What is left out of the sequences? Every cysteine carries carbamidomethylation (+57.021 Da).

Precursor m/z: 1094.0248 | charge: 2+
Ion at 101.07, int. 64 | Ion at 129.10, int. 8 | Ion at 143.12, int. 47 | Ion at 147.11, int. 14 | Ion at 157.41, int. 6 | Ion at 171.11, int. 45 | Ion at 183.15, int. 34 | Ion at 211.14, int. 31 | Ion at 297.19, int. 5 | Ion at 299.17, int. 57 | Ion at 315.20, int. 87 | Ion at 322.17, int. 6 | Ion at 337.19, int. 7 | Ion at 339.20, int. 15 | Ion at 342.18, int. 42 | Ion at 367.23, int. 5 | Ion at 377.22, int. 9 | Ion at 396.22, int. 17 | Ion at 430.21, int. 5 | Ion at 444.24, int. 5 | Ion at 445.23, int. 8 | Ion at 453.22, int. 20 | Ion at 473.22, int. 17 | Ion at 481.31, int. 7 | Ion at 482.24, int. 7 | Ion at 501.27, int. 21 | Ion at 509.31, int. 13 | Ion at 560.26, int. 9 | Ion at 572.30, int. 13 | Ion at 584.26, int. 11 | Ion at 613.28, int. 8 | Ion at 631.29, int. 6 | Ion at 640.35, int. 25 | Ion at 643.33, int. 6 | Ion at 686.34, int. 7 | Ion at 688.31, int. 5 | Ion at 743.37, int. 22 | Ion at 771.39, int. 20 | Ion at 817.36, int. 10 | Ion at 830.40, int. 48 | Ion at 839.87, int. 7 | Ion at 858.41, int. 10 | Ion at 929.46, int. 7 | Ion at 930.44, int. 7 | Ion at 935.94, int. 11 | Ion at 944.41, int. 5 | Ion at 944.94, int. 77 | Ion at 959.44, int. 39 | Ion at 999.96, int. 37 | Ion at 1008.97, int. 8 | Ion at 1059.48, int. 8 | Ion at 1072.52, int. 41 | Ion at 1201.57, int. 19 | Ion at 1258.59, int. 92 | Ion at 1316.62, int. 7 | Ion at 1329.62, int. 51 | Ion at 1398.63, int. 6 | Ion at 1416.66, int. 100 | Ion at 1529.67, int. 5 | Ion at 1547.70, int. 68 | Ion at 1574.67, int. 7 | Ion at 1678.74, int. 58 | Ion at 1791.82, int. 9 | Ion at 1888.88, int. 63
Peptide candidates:
1) GIQPIMMSAGELESGNAGEPAK	high, 99%
PTMs: none | Mass error: +0.1 ppm | Explained intensity: 90% | Backbone bonds with an ion: 19 of 21 | Specificity: one end was not made by the enzyme
Interpreted peaks: 101.07: immonium Q | 129.10: y1-18 | 143.12: a2 | 147.11: y1 | 171.11: b2 | 183.15: int(PI-28) | 211.14: int(PI) | 297.19: y3-18 | 299.17: b3 | 315.20: y3 | 339.20: int(IQP) | 342.18: int(PIM) | 396.22: b4 | 444.24: y4 | 473.22: int(PIMM) | 481.31: a5 | 501.27: y5 | 509.31: b5 | 560.26: int(PIMMS) | 572.30: y6 | 631.29: int(PIMMSA) | 640.35: b6 | 686.34: y7 | 743.37: y8 | 771.39: b7 | 830.40: y9 | 839.87: y17(2+) | 858.41: b8 | 929.46: b9 | 935.94: y19-18(2+) | 944.94: y19(2+) | 959.44: y10 | 999.96: y20-18(2+) | 1008.97: y20(2+) | 1072.52: y11 | 1201.57: y12 | 1258.59: y13 | 1329.62: y14 | 1416.66: y15 | 1547.70: y16 | 1678.74: y17 | 1791.82: y18 | 1888.88: y19

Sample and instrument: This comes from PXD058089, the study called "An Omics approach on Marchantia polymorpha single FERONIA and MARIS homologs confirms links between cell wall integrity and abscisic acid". The sample was prepared from Marchantia polymorpha. Sample details: run type: fraction series; material: thallus with rhizoids; pooled conditions: Tak-1, Tak-2, Mpfer-1, Mpmri-1; extract: strong cation exchange fractionation; fraction: SCX fraction 5. Enzymatic digestion was performed using trypsin. MS/MS on Q Exactive Plus, fragmentation by HCD.